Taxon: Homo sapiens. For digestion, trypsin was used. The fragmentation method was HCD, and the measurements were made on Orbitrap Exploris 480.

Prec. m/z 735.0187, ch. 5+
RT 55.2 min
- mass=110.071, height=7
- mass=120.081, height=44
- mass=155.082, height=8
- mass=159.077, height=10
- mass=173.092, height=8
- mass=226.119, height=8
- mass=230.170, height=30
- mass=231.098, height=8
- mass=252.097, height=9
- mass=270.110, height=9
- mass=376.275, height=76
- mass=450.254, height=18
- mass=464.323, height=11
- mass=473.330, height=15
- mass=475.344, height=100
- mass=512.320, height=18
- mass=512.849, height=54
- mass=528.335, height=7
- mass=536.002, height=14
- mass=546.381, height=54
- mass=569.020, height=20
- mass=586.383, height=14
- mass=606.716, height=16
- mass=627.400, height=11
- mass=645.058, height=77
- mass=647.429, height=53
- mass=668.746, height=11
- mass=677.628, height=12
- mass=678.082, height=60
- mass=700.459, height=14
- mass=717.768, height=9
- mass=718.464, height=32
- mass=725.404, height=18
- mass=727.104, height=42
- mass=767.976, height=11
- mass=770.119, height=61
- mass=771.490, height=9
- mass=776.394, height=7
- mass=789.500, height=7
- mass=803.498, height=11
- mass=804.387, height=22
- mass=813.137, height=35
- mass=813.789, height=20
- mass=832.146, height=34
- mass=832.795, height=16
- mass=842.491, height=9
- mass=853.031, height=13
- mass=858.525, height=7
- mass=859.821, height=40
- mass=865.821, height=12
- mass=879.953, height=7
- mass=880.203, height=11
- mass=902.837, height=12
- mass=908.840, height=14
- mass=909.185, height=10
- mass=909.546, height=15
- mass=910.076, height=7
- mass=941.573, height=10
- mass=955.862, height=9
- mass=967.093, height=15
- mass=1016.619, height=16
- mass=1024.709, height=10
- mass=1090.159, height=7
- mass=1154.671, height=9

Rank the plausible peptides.
[TMT6plex]-NLAVSQVVHK[TMT6plex]AVLDVFEEGTEASAATAVK[TMT6plex] 99%

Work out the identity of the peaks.
376.275 is y1+, 475.344 is y2+, 546.381 is y3+, 647.429 is y4+, 718.464 is y5+, 789.500 is y6+, 528.335 is b3+, 627.400 is b4+, 842.491 is b6+, 941.573 is b7+, 767.976 is b10++, 512.320 is b10+++, 803.498 is b11++, 536.002 is b11+++, 853.031 is b12++, 569.020 is b12+++, 606.716 is b13+++, 967.093 is b14++, 645.058 is b14+++, 1016.619 is b15++, 678.082 is b15+++, 1090.159 is b16++, 727.104 is b16+++, 1154.671 is b17++, 770.119 is b17+++, 813.137 is b18+++, 832.146 is b19+++, 865.821 is b20+++, 908.840 is b21+++, 700.459 is y5-H2O+, 771.490 is y6-H2O+, 858.525 is y7-H2O+, 155.082 is int AT-H2O, 159.077 is int GT, 173.092 is int AT, 231.098 is int TE, 110.071 is imm H, 120.081 is imm F, 230.170 is cleaved tag

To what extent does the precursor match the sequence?
Expected m/z 735.0183; deviation +0.6 ppm.